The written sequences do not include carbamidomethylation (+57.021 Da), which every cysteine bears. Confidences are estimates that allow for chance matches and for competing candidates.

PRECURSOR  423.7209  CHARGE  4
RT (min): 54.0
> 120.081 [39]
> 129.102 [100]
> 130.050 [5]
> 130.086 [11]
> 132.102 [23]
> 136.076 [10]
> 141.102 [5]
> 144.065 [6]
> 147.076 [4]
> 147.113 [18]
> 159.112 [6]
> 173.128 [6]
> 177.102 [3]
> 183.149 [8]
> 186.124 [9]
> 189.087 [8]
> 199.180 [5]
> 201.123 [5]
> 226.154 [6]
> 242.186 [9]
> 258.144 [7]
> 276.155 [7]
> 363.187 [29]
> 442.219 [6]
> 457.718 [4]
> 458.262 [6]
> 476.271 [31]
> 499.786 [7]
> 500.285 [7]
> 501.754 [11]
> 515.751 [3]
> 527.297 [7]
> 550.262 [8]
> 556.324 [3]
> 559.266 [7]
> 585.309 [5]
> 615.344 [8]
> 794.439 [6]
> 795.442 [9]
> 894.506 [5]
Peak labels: 129.102 y1-18, 120.081 b3-18^2, 476.271 y4, 363.187 y3, 147.113 y1, 130.086 y1-17, 186.124 b2, 550.262 b12-18^2, 258.144 y2-18, 276.155 y2, 500.285 b5, 559.266 b12^2, 458.262 y4-18, 173.128 LS-28 internal, 442.219 b10^2, 201.123 LS internal, 515.751 b11^2
Top hit: GKADKGPGDGFSVLSEK, 99%
Modified residues: none; Formula: C73H118N20O26; Calculated mass: 1690.8526 Da; Error: +1.1 ppm; Backbone bonds with an ion: 9 of 16; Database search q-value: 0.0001; Observed mass: 1690.854 Da; Stretches of unproven order: G1-K2, A3-K5, G6-G10

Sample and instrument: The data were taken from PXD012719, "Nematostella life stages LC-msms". Organism: Nematostella vectensis. Enzymatic digestion was performed using trypsin. Instrument: Q Exactive (fragmentation by HCD).